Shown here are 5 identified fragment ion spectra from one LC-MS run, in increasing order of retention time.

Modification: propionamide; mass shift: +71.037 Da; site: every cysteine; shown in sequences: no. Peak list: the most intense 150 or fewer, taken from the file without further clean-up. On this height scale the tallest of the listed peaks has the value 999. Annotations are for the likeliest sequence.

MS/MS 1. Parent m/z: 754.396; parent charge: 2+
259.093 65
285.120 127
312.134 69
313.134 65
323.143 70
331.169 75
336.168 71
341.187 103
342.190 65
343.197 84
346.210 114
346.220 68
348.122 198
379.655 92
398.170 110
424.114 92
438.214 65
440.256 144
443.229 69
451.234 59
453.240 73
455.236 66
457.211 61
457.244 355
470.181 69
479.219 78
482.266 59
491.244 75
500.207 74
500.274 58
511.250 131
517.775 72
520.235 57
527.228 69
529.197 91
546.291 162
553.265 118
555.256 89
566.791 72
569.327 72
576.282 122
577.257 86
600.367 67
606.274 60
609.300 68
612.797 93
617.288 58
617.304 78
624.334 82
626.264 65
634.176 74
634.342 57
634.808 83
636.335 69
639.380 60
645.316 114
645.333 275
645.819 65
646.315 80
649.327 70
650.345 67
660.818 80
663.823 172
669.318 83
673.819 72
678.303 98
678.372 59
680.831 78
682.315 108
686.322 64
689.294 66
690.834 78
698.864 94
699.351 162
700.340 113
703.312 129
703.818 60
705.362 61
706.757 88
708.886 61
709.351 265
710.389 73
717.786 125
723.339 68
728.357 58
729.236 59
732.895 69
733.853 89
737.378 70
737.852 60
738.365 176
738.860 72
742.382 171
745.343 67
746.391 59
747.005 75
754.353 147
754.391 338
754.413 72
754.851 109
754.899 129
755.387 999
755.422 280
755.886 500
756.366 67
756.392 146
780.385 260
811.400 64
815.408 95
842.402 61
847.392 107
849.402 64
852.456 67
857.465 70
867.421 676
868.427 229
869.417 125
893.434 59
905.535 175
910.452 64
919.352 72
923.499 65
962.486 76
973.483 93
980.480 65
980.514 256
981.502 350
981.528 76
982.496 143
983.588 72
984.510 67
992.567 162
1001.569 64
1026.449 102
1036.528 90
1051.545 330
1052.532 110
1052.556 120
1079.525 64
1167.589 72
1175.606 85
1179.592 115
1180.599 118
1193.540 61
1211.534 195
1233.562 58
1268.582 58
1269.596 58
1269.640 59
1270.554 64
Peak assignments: 546.291: y5, 709.351: y6, 780.385: y7, 867.421: y8, 980.514: y9, 1051.545: y10, 1179.592: y11, 457.244: b4, 962.486: b9, 849.402: y8-H2O, 645.333: y12-H2O++, 511.250: b5-NH3, 624.334: b6-NH3, 710.389: b7-H2O, 754.391: precursor++, 343.197: int. ALSA, 754.899: precursor++ iso1, 868.427: y8 iso1, 1052.556: y10 iso1, 1180.599: y11 iso1
Sequences that fit: {"ISQQALSAYAQAEK": 0.99}
Monoisotopic mass: 1506.7678 Da; Precursor neutral mass: 1506.777 Da; Stretches of unproven order: I1-Q3, A10-K14

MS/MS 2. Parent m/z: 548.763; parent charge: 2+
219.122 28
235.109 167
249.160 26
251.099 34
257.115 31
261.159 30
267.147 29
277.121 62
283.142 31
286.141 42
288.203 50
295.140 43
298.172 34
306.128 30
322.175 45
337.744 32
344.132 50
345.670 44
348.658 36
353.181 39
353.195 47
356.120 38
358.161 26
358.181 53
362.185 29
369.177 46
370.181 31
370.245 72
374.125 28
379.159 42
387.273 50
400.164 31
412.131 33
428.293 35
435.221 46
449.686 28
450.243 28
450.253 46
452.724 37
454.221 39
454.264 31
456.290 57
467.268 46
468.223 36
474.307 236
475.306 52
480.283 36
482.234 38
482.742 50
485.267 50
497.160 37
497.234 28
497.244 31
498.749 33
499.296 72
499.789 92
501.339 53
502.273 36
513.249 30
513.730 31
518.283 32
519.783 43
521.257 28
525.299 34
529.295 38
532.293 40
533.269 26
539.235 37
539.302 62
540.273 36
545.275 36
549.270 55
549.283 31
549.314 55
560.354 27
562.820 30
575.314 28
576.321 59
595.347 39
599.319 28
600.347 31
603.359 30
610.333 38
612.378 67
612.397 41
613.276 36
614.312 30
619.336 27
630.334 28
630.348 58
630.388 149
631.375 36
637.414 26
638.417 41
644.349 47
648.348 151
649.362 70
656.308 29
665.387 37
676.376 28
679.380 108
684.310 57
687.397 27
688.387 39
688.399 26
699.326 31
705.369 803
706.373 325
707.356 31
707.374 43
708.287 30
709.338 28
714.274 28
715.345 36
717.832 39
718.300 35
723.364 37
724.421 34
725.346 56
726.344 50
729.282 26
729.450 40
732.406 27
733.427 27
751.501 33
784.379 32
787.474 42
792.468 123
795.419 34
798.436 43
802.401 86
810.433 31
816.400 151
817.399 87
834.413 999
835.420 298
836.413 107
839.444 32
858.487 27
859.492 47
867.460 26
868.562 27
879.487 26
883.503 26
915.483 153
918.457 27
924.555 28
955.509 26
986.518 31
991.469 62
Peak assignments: 288.203: y2, 387.273: y3, 474.307: y4, 648.348: y5, 705.369: y6, 353.195: y6++, 834.413: y7, 370.245: y3-NH3, 456.290: y4-H2O, 630.348: y5-H2O, 816.400: y7-H2O, 482.234: y8-H2O++, 235.109: a2, 706.373: y6 iso1, 707.374: y6 iso2, 817.399: y7-H2O iso1, 835.420: y7 iso1
Sequences that fit: {"DFEGCSVLR": 0.99}
Monoisotopic mass: 1095.5019 Da; Precursor neutral mass: 1095.511 Da; Stretches of unproven order: D1-F2, L8-R9

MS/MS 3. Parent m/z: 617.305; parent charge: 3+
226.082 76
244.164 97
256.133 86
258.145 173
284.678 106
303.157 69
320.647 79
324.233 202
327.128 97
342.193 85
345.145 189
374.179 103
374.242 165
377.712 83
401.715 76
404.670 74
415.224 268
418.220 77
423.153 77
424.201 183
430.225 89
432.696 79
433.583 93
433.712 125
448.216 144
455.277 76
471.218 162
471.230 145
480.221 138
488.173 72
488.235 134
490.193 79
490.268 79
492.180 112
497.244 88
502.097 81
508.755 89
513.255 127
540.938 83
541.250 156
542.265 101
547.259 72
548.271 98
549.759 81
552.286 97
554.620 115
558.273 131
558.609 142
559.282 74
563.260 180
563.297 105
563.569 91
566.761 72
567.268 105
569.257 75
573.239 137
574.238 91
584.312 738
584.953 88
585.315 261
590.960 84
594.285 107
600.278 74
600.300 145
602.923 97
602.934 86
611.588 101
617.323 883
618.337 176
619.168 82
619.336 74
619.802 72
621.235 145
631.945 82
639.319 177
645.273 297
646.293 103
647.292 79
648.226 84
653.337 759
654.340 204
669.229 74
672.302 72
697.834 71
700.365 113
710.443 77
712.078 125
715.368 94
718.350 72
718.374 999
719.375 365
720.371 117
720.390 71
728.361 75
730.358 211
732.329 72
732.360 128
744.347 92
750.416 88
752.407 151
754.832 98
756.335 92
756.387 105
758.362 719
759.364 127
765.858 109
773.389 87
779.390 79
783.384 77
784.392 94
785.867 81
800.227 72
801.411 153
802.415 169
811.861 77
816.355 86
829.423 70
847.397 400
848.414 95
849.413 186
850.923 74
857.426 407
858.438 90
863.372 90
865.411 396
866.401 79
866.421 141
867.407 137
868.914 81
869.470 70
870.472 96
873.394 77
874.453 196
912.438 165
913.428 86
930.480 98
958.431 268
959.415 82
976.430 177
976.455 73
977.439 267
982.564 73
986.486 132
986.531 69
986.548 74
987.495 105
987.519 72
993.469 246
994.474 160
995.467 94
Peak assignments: 374.242: y3, 718.374: y6, 865.411: y7, 993.469: y8, 497.244: y8++, 547.259: y13+++, 868.914: y14++, 324.233: b3, 455.277: b4, 584.312: b5, 758.362: b6, 857.426: b7, 258.145: y2-NH3, 600.300: y5-NH3, 700.365: y6-H2O, 801.411: y7-CH4SO, 847.397: y7-H2O, 424.201: y7-H2O++, 976.430: y8-NH3, 488.235: y8-H2O++, 754.832: y12-H2O++, 811.861: y13-NH3++, 327.128: int. TQD-H2O, 345.145: int. TQD, 374.179: int. LME, 471.230: int. PLME, 492.180: int. M[Oxidation]TQD, 645.273: int. PLMEC, 744.347: int. PLMECV, 585.315: b5 iso1, 719.375: y6 iso1, 759.364: b6 iso1, 866.421: y7 iso1, 994.474: y8 iso1
Sequences that fit: {"LPLMECVQM[Oxidation]TQDVQK": 0.99}
Monoisotopic mass: 1848.8784 Da; Precursor neutral mass: 1848.893 Da; Stretches of unproven order: T10-D12, V13-K15

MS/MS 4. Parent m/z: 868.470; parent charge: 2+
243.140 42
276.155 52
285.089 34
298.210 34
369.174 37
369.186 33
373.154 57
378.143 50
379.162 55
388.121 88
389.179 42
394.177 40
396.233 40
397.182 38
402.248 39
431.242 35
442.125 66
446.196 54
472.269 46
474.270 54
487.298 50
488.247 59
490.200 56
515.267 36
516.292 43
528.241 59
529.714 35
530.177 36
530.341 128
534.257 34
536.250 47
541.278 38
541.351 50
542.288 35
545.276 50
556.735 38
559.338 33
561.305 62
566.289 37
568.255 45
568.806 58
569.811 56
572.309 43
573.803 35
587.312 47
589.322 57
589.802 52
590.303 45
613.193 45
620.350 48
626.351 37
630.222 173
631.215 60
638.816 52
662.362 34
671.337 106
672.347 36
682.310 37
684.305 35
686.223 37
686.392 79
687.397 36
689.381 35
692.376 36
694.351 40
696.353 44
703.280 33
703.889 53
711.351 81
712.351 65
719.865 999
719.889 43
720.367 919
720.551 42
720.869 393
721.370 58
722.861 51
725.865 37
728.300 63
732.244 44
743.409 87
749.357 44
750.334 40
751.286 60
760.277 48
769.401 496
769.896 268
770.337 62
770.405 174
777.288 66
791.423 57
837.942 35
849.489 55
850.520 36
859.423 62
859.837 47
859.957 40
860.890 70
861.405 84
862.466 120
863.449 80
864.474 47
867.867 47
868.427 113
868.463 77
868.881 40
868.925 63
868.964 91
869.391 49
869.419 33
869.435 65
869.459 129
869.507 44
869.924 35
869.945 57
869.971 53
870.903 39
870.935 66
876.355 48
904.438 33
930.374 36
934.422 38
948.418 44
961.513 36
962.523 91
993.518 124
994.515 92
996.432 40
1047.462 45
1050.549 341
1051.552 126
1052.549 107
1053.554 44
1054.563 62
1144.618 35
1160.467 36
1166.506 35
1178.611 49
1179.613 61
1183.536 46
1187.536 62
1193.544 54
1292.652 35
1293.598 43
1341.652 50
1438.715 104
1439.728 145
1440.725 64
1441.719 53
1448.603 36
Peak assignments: 993.518: y9, 1050.549: y10, 1178.611: y11, 589.802: y11++, 1341.652: y12, 671.337: y12++, 1438.715: y13, 719.865: y13++, 769.401: y14++, 298.210: b3, 686.392: b6, 743.409: b7, 791.423: y7-H2O, 711.351: y13-NH3++, 859.957: precursor-NH3++, 868.463: precursor++, 389.179: int. PYQ, 488.247: int. VPYQ, 590.303: y11++ iso1, 687.397: b6 iso1, 720.367: y13++ iso1, 720.869: y13++ iso2, 721.370: y13++ iso3, 769.896: y14++ iso1, 770.405: y14++ iso2, 868.964: precursor++ iso1, 994.515: y9 iso1, 1051.552: y10 iso1, 1052.549: y10 iso2, 1053.554: y10 iso3, 1179.613: y11 iso1, 1439.728: y13 iso1, 1440.725: y13 iso2, 1441.719: y13 iso3
Sequences that fit: {"VVVPYQGPSSDYVVVK": 0.90}
Monoisotopic mass: 1734.9192 Da; Precursor neutral mass: 1734.925 Da; Stretches of unproven order: P8-K16

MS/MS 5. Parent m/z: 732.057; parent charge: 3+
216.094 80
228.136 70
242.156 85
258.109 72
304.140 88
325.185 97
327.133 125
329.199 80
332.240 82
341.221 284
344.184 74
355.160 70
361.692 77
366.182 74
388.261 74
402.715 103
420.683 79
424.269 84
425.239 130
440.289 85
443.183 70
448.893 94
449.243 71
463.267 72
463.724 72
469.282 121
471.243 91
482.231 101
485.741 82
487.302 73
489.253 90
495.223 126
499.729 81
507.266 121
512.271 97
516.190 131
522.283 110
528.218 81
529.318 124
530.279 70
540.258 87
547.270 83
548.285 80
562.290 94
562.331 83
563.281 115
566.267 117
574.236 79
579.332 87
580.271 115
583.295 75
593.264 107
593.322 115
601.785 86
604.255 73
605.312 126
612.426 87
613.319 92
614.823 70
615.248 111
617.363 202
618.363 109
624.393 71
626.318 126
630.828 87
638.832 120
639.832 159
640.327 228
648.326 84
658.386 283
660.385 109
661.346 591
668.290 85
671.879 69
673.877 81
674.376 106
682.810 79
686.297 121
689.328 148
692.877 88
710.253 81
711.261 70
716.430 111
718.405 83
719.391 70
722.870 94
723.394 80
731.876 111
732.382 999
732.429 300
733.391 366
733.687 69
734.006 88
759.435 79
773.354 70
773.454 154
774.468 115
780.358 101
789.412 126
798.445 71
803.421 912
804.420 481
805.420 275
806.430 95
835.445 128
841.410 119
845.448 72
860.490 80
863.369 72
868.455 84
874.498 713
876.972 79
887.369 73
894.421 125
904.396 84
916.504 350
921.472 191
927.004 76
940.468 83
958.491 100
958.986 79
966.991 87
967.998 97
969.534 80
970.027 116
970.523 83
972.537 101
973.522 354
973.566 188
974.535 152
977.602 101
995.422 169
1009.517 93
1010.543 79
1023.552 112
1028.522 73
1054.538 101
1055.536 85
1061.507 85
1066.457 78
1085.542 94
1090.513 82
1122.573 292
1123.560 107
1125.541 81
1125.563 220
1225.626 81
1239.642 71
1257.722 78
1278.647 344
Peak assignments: 487.302: y4, 661.346: y5, 803.421: y7, 916.504: y8, 973.522: y9, 258.109: b3, 921.472: b10, 1122.573: b13, 1278.647: b15, 639.832: b15++, 327.133: b4-H2O, 630.828: b15-H2O++, 722.870: b17-H2O++, 341.221: int. VGLA, 640.327: b15++ iso1, 804.420: y7 iso1, 805.420: y7 iso2, 806.430: y7 iso3
Sequences that fit: {"AGESVLVHGASGGVGLAACQIAR": 0.90}
Monoisotopic mass: 2193.1324 Da; Precursor neutral mass: 2193.149 Da; Stretches of unproven order: A1-E3, S4-A10, S11-G13, Q20-R23

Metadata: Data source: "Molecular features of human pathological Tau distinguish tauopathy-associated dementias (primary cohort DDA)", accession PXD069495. The sample was sourced from Homo sapiens. Sample details: material: cerebral cortex; clinical group: Alzheimer disease; extract: sarkosyl-insoluble fraction. The protease here was trypsin. Run on timsTOF Pro.